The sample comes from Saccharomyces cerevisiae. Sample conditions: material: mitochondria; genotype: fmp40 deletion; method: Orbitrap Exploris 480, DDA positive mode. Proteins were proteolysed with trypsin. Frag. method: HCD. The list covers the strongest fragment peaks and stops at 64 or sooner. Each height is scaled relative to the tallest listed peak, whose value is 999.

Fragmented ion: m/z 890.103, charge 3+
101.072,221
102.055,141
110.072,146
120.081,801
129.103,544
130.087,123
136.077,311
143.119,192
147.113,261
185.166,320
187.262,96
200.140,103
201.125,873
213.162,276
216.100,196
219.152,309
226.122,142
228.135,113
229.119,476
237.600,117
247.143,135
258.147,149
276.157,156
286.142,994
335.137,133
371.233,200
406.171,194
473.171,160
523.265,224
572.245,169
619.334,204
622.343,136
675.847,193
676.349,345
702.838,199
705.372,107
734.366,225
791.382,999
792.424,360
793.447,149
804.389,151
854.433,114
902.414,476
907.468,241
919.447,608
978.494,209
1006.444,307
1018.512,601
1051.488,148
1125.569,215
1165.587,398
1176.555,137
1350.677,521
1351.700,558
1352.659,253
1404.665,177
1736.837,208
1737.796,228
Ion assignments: 101.072 (Imm-Q) | 102.055 (Imm-E) | 120.081 (Imm-F) | 129.103 (y1-H2O+) | 130.087 (y1-NH3+) | 136.077 (Imm-Y) | 147.113 (y1+) | 200.140 (internal AK) | 201.125 (a2+) | 219.152 (internal VF-CO) | 228.135 (internal VQ) | 229.119 (b2+) | 247.143 (internal VF) | 258.147 (a3+) | 276.157 (y2+) | 286.142 (b3+) | 335.137 (internal GYN) | 371.233 (y3-H2O+) | 473.171 (internal PDME) | 572.245 (internal PDMEV) | 619.334 (y5+) | 702.838 (b13++) | 734.366 (y6+) | 791.382 (y7+) | 804.389 (b8+) | 902.414 (y8-NH3+) | 919.447 (y8+) | 1018.512 (y9+) | 1165.587 (y10+) | 1404.665 (b13+) | 1736.837 (y15+)
Potential peptides:
1. DLGIGYNAKPDMEVFVQGDETLEK (99%)
Modifications: none
Calculated mass: 2667.2738 Da
Share of listed intensity explained: 63%
Bonds covered: 13 of 23
Source protein: Probable transcriptional regulatory protein HAH1 (YGR021W, P53212)
Residues: 243-266
Organism: Saccharomyces cerevisiae
Stretches of unproven order: D1-L2, I4-A8, P10-E13, E20-L22